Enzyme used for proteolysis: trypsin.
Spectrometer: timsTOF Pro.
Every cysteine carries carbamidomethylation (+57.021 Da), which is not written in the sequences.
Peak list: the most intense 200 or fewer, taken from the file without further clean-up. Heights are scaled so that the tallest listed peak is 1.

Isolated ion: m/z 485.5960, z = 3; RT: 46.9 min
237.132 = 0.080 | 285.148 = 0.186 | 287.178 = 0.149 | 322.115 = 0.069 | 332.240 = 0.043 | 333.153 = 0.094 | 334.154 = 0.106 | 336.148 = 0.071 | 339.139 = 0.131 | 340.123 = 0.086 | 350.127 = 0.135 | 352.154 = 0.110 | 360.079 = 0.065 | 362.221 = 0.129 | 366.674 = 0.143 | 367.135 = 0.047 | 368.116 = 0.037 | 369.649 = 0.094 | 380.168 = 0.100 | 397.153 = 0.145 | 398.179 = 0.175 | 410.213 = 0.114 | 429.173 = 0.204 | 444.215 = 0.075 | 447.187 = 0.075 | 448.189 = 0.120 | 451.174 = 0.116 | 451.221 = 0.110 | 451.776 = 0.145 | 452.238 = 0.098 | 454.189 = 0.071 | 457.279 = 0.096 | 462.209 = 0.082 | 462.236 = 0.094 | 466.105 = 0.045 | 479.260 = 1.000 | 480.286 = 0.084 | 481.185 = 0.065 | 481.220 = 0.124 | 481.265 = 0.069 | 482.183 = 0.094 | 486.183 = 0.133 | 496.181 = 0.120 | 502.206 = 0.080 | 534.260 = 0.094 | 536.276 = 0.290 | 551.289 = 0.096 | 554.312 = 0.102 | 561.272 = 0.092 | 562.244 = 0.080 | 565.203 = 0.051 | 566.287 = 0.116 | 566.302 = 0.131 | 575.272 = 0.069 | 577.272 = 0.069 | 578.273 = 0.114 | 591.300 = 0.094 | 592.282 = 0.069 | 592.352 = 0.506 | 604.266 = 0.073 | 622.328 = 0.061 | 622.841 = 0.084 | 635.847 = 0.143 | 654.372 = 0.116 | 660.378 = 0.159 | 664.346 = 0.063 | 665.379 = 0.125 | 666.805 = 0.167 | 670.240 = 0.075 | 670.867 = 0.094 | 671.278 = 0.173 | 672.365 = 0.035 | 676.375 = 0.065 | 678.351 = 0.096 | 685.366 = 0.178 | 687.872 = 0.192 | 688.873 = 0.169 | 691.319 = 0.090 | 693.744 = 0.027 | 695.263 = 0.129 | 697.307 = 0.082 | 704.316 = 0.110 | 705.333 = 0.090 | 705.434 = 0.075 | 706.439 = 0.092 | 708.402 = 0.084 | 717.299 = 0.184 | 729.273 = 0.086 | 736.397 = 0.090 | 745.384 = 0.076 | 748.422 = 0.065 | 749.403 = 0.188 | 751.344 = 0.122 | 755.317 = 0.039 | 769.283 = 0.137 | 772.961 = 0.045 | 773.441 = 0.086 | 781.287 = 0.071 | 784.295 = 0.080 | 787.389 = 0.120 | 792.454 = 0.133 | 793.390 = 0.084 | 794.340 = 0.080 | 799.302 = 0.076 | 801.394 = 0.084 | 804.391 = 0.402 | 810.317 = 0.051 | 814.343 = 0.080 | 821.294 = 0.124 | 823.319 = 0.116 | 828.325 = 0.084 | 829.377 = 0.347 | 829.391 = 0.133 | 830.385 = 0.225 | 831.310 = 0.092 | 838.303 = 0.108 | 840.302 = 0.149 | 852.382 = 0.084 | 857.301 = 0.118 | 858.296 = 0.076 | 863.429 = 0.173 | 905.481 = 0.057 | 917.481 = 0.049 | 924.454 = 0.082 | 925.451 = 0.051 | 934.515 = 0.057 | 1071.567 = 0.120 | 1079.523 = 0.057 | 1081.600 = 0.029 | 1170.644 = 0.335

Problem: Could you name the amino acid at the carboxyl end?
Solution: K (lysine).

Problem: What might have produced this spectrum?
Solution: NAVVHDNIIAFNK (confidence 0.99)

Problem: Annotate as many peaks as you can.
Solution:
479.26 y4
592.35 y5
705.43 y6
934.52 y8
1071.57 y9
536.28 y9²⁺
1170.64 y10
670.87 y12²⁺
863.43 b8
462.24 y4-NH3
917.48 y8-NH3
366.67 b7-H2O²⁺
367.14 HDN internal